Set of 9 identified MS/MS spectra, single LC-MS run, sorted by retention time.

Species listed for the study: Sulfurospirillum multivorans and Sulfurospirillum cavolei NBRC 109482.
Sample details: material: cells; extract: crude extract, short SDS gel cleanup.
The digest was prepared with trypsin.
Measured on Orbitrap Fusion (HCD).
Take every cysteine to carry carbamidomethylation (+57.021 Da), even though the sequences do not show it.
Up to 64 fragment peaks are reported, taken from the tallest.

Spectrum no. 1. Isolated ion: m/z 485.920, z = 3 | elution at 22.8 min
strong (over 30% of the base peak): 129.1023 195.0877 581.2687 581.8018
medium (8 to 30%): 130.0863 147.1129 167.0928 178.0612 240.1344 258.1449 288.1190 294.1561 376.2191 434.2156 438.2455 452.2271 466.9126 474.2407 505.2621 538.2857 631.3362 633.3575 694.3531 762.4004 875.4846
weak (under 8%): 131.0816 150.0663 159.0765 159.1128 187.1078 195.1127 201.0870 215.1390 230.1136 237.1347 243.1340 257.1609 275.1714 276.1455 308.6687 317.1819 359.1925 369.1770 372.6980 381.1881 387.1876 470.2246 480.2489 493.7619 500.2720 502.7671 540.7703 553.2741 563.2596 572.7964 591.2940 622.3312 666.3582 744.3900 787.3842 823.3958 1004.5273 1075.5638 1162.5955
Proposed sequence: GHVSAELEKETQK
Chance of being right: 0.99
Matched peaks: b2 at 195.0877; y1-H2O at 129.1023; b6 at 581.2687; y10++ at 581.8018; y11++ at 631.3362; a2 at 167.0928; b3 at 294.1561; y5 at 633.3575; y6 at 762.4004; y1 at 147.1129; y4 at 505.2621; y1-NH3 at 130.0863; y7 at 875.4846; b7 at 694.3531; y3 at 376.2191; y12+++ at 466.9126; y9++ at 538.2857; b5 at 452.2271; b5-H2O at 434.2156; int SAE at 288.1190; y2-NH3 at 258.1449; y7++ at 438.2455; b8 at 823.3958; int SA at 159.0765; y8 at 1004.5273; y8++ at 502.7671; b4 at 381.1881; y5++ at 317.1819; int EKE at 387.1876; y6-H2O at 744.3900; y9 at 1075.5638; int SA-CO at 131.0816; int VS at 187.1078; y10-H2O++ at 572.7964; a6 at 553.2741; y8-H2O++ at 493.7619; y6-H2O++ at 372.6980; y10 at 1162.5955; int VS-CO at 159.1128; y11-H2O++ at 622.3312; b3-H2O at 276.1455; b6-H2O at 563.2596; y3-NH3 at 359.1925; int AE at 201.0870; y2 at 275.1714; int EL-CO at 215.1390; int EKE-H2O at 369.1770; p-NH3+++ at 480.2489; int EL at 243.1340; int ELEK at 500.2720; int TQ at 230.1136; y5-NH3++ at 308.6687; b11++ at 591.2940; b10++ at 540.7703; y2-H2O at 257.1609; a7 at 666.3582; int HV at 237.1347

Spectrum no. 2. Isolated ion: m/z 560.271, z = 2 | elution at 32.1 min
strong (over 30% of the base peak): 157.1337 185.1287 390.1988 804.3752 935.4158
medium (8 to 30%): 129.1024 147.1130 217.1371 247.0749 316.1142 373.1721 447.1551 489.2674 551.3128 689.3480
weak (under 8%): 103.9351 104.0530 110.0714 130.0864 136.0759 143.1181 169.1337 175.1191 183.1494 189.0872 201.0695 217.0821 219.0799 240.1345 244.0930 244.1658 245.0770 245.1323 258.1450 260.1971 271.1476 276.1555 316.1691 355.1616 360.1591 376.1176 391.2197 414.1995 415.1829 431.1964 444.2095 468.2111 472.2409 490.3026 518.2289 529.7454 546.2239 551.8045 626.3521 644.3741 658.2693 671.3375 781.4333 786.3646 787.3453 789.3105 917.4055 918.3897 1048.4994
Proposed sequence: ALMDEAVNEK
Chance of being right: 0.99
Matched peaks: a2 at 157.1337; y8 at 935.4158; y7 at 804.3752; b2 at 185.1287; y3 at 390.1988; y6 at 689.3480; y4 at 489.2674; y1-H2O at 129.1024; int MD at 247.0749; y1 at 147.1130; int DEA at 316.1142; int MDEA at 447.1551; int LM-CO at 217.1371; y3-NH3 at 373.1721; y8++ at 468.2111; int MDE at 376.1176; y2 at 276.1555; y2-H2O at 258.1450; y6-H2O at 671.3375; int DEAV at 415.1829; y1-NH3 at 130.0864; int MD-CO at 219.0799; int DE at 245.0770; y7-H2O at 786.3646; y8-H2O at 917.4055; y8-NH3 at 918.3897; int LM at 245.1323; int NE at 244.0930; y7-NH3 at 787.3453; b4 at 431.1964; y9 at 1048.4994; y4-NH3 at 472.2409; imm(M) at 104.0530; int LMD at 360.1591; b3 at 316.1691; int EAVN at 414.1995; int DE-CO at 217.0821

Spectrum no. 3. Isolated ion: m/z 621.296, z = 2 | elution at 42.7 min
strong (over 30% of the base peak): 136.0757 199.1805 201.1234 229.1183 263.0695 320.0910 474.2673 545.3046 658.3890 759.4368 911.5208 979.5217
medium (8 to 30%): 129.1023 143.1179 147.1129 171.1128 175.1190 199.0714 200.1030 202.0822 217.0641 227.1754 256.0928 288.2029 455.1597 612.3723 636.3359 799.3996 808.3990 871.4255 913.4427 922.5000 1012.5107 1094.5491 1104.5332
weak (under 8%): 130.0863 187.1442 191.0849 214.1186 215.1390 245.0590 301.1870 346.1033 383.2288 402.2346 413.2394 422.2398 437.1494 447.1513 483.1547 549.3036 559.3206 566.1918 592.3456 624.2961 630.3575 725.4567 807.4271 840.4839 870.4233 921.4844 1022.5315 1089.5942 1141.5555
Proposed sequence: M[Oxidation]DGYTLAGEIR
Chance of being right: 0.99
Matched peaks: y7 at 759.4368; y5 at 545.3046; b2 at 263.0695; y6 at 658.3890; y9 at 979.5217; b3 at 320.0910; y4 at 474.2673; imm(Y) at 136.0757; y8 at 922.5000; y2 at 288.2029; a4 at 455.1597; y1 at 175.1190; y10 at 1094.5491; b2-CH4SO at 199.0714; b3-CH4SO at 256.0928; b5-H2O at 566.1918; b2-H2O at 245.0590; b4 at 483.1547; int TL-CO at 187.1442; int TL at 215.1390
Probable co-eluting peptide: VEVNYSFTGPK (2+, m/z 620.81): y1 at 147.1129; b2 at 229.1183; y3 at 301.1870; y4 at 402.2346; y5 at 549.3036; y6 at 636.3359; y7 at 799.3996; y8 at 913.4427; y9 at 1012.5107; y10 at 1141.5555

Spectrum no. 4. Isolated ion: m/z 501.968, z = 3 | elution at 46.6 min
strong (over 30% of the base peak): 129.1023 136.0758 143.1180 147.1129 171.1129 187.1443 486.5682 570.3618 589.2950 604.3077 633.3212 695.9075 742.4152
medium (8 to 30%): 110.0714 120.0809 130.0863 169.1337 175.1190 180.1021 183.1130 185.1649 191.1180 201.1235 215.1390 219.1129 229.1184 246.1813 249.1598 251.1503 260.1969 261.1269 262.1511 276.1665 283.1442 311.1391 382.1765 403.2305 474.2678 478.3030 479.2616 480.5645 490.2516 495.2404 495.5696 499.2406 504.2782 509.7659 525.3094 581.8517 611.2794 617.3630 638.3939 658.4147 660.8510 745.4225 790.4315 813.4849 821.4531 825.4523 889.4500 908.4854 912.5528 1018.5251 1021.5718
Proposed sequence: IDLLHVKDPNLVK
Chance of being right: 0.99
Matched peaks: y1-H2O at 129.1023; y1 at 147.1129; y5 at 570.3618; y12++ at 695.9075; a2 at 201.1235; y1-NH3 at 130.0863; b2 at 229.1184; y9++ at 525.3094; imm(H) at 110.0714; y7 at 813.4849; y11++ at 638.3939; y8 at 912.5528; int DLLH at 479.2616; y2 at 246.1813; y10++ at 581.8517
Probable co-eluting peptide: VAFYLYQNDKLK (3+, m/z 501.27): b2 at 171.1129; y2 at 260.1969; y5 at 617.3630; y6 at 745.4225; y7 at 908.4854; y8 at 1021.5718

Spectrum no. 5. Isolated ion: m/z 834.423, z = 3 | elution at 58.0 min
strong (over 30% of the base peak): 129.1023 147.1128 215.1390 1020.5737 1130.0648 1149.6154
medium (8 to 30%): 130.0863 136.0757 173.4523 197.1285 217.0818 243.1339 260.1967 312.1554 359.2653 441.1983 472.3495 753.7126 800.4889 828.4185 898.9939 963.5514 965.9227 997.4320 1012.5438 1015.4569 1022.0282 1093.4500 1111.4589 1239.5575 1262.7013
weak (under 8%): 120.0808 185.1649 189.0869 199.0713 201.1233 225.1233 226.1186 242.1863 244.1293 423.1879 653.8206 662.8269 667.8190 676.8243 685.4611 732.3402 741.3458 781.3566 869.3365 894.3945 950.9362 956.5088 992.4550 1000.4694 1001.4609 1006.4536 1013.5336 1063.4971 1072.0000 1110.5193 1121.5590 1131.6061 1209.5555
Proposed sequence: EISEMDKYDKIEGYDNVIVIK
Chance of being right: 0.99
Matched peaks: a2 at 215.1390; y1-H2O at 129.1023; y9 at 1020.5737; y19++ at 1130.0648; y10 at 1149.6154; y1 at 147.1128; y2 at 260.1967; p-H2O+++ at 828.4185; b2 at 243.1339; int SE at 217.0818; y3 at 359.2653; imm(Y) at 136.0757; b3-H2O at 312.1554; y1-NH3 at 130.0863; b10 at 1239.5575; y19+++ at 753.7126; b4-H2O at 441.1983; y17++ at 1022.0282; y4 at 472.3495; b17++ at 1015.4569; y15++ at 898.9939; y11 at 1262.7013; y7 at 800.4889; b9 at 1111.4589; b16++ at 965.9227; y8 at 963.5514; b9-H2O at 1093.4500; y16++ at 956.5088; y6 at 685.4611; b11-H2O++ at 667.8190; b2-H2O at 225.1233; int SE-H2O at 199.0713; b11++ at 676.8243; int SE-CO at 189.0869; int DK at 244.1293; b17-H2O++ at 1006.4536; b18++ at 1072.0000; y2-H2O at 242.1863; b12++ at 741.3458; b12-H2O++ at 732.3402; y19-NH3++ at 1121.5590; y10-H2O at 1131.6061; int IS at 201.1233

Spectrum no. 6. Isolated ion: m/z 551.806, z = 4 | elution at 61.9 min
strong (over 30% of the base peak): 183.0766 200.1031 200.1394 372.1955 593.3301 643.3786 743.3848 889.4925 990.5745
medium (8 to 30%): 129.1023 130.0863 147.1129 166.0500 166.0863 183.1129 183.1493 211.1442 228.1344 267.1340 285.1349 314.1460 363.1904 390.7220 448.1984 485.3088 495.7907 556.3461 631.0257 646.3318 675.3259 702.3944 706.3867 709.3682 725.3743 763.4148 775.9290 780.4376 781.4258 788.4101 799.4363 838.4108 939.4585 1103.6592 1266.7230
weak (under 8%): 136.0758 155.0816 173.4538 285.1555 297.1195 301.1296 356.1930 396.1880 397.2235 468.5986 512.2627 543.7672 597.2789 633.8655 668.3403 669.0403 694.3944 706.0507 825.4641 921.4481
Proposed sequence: AQNIGAVFHYIPLHSAPAGLK
Chance of being right: 0.99
Matched peaks: int NI-CO at 200.1394; b2 at 200.1031; y10 at 990.5745; y7 at 643.3786; b2-NH3 at 183.0766; y17++ at 889.4925; y17+++ at 593.3301; y8++ at 390.7220; y5 at 485.3088; b14++ at 781.4258; int NI at 228.1344; y10++ at 495.7907; y1 at 147.1129; y13++ at 702.3944; y1-H2O at 129.1023; y8 at 780.4376; b3 at 314.1460; y14++ at 775.9290; y8-NH3 at 763.4148; y1-NH3 at 130.0863; int IP at 211.1442; y6 at 556.3461; y18+++ at 631.0257; int IP-CO at 183.1493; int FHY at 448.1984; y11 at 1103.6592; int FH at 285.1349; y12 at 1266.7230; int QNI at 356.1930; y15++ at 825.4641; y13+++ at 468.5986; int HY at 301.1296; b3-NH3 at 297.1195; imm(Y) at 136.0758; y12++ at 633.8655; y19+++ at 669.0403; int NIG at 285.1555

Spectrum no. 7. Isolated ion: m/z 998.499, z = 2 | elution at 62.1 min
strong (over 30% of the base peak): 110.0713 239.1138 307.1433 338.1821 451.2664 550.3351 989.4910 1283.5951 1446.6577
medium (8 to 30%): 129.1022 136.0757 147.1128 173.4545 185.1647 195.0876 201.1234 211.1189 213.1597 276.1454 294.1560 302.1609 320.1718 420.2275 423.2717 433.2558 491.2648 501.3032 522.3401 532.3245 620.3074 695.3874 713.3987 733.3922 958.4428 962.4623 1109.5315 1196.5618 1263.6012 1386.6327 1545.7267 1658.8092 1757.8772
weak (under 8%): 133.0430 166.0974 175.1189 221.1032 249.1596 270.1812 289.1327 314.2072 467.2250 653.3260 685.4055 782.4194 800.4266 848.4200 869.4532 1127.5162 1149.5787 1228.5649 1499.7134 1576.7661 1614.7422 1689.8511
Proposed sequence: HTVLVYSSFNDIEALCK
Chance of being right: 0.99
Matched peaks: b2 at 239.1138; b4 at 451.2664; imm(H) at 110.0713; y12 at 1446.6577; y2 at 307.1433; b5 at 550.3351; p-H2O++ at 989.4910; b3 at 338.1821; y11 at 1283.5951; y4 at 491.2648; b5-H2O at 532.3245; y5 at 620.3074; y13 at 1545.7267; b6 at 713.3987; y6 at 733.3922; y3 at 420.2275; a5 at 522.3401; y10 at 1196.5618; b4-H2O at 433.2558; y14 at 1658.8092; y15 at 1757.8772; b3-H2O at 320.1718; y9 at 1109.5315; a2 at 211.1189; int VL-CO at 185.1647; a4 at 423.2717; b6-H2O at 695.3874; int TV at 201.1234; y1 at 147.1128; b11 at 1263.6012; int VL at 213.1597; y1-H2O at 129.1022; y8 at 962.4623; imm(Y) at 136.0757; int TVL at 314.2072; b2-H2O at 221.1032; y7 at 848.4200; b14 at 1576.7661; b7 at 800.4266; imm(C(cam)) at 133.0430; b7-H2O at 782.4194; a6 at 685.4055; b15 at 1689.8511; y2-H2O at 289.1327; b8-H2O at 869.4532

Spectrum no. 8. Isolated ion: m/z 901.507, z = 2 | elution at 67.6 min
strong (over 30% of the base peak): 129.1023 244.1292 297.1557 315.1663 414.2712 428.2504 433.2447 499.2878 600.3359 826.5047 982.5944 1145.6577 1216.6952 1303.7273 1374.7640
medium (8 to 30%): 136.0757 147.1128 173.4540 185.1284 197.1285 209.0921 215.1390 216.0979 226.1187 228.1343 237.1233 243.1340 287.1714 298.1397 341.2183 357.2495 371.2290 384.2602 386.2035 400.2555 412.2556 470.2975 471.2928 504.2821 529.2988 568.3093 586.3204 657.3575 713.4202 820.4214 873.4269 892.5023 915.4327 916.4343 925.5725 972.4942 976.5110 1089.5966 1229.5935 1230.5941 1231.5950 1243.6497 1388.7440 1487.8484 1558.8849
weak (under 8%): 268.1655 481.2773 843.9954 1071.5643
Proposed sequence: DKALASAYGVLIADGPLK
Chance of being right: 0.99
Matched peaks: y4 at 414.2712; y13 at 1303.7273; y14 at 1374.7640; y10 at 982.5944; y11 at 1145.6577; int YGVL at 433.2447; b3 at 315.1663; y6 at 600.3359; b5 at 499.2878; y1-H2O at 129.1023; b3-H2O at 297.1557; b4 at 428.2504; y12 at 1216.6952; b2 at 244.1292; y8 at 826.5047; b2-H2O at 226.1187; y5 at 529.2988; y15 at 1487.8484; y7 at 713.4202; b7 at 657.3575; y1 at 147.1128; y16 at 1558.8849; b8 at 820.4214; a4 at 400.2555; y3 at 357.2495; p-H2O++ at 892.5023; a5 at 471.2928; b6 at 586.3204; imm(Y) at 136.0757; b10 at 976.5110; y9 at 925.5725; b3-NH3 at 298.1397; int KALA at 384.2602; a3 at 287.1714; b11 at 1089.5966; b6-H2O at 568.3093; int AL at 185.1284; b14 at 1388.7440; b5-H2O at 481.2773; y17++ at 843.9954; int GPL at 268.1655

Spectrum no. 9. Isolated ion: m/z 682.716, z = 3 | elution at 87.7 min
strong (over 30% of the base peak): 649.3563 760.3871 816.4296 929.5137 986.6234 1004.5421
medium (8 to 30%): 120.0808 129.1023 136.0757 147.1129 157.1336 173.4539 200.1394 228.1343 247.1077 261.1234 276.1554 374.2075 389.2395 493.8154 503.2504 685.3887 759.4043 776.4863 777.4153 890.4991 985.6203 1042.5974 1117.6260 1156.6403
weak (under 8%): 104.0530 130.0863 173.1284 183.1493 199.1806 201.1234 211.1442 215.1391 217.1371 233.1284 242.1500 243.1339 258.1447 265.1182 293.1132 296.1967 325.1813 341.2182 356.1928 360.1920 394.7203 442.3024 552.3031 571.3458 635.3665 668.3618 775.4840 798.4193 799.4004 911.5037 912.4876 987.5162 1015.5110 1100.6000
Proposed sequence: KSILENMLLNIQPYLEK
Chance of being right: 0.99
Matched peaks: y5 at 649.3563; b7 at 816.4296; b8 at 929.5137; y6-NH3 at 760.3871; y8 at 1004.5421; b6 at 685.3887; imm(Y) at 136.0757; y1-H2O at 129.1023; b10 at 1156.6403; y6 at 777.4153; int LN at 228.1343; y7 at 890.4991; y6-H2O at 759.4043; b9 at 1042.5974; y9 at 1117.6260; int LN-CO at 200.1394; y3 at 389.2395; int PYLE at 503.2504; int PY at 261.1234; y2 at 276.1554; y1 at 147.1129; int PYL at 374.2075; imm(M) at 104.0530; y2-H2O at 258.1447; int SI-CO at 173.1284; b6-NH3 at 668.3618; y4 at 552.3031; int LLN at 341.2182; int IQ at 242.1500; b7-NH3 at 799.4004; int LE at 243.1339; b5 at 571.3458; y9-NH3 at 1100.6000; y8-NH3 at 987.5162; b11++ at 635.3665; int LE-CO at 215.1391; int PY-CO at 233.1284; int SI at 201.1234; b8-H2O at 911.5037; b7-H2O at 798.4193; b4 at 442.3024; y1-NH3 at 130.0863; y5++ at 325.1813; int NIQ at 356.1928; b8-NH3 at 912.4876